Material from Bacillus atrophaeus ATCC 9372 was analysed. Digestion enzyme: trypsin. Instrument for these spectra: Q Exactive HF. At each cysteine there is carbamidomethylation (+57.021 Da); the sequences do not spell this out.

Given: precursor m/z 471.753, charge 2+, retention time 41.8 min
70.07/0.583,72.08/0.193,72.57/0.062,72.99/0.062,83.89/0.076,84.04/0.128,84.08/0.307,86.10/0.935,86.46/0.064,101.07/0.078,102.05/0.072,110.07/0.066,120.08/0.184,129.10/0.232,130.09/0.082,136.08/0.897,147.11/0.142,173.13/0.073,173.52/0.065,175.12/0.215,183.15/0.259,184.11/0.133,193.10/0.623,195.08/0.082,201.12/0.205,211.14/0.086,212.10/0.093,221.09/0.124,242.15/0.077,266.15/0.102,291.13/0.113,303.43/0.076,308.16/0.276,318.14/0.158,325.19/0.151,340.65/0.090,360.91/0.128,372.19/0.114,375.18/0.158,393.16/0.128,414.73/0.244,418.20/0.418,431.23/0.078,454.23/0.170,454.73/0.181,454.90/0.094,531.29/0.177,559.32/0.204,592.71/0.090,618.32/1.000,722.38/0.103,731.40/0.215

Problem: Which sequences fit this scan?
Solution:
1. NPISINER	near certain

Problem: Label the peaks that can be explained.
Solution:
- 70.07: P immonium
- 84.04: E-H2O immonium
- 86.10: L/I immonium
- 102.05: E immonium
- 173.13: internal IS-CO
- 175.12: y1
- 183.15: internal PI-CO
- 184.11: a2
- 195.08: b2-NH3
- 201.12: internal IS
- 211.14: internal PI
- 212.10: b2
- 266.15: y4(2+)
- 308.16: b3-NH3
- 325.19: b3
- 414.73: y7(2+)
- 418.20: y3
- 531.29: y4
- 618.32: y5
- 731.40: y6

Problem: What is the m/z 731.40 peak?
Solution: m/z 731.40: y6, the last 6 residues (ISINER), charge 1+.

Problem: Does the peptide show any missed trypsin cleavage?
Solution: No.

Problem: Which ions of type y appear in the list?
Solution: y1, y3, y4, y5, y6 and y7.

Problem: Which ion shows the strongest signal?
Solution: That peak, m/z 618.32, is y5: the last 5 residues (SINER), charge 1+.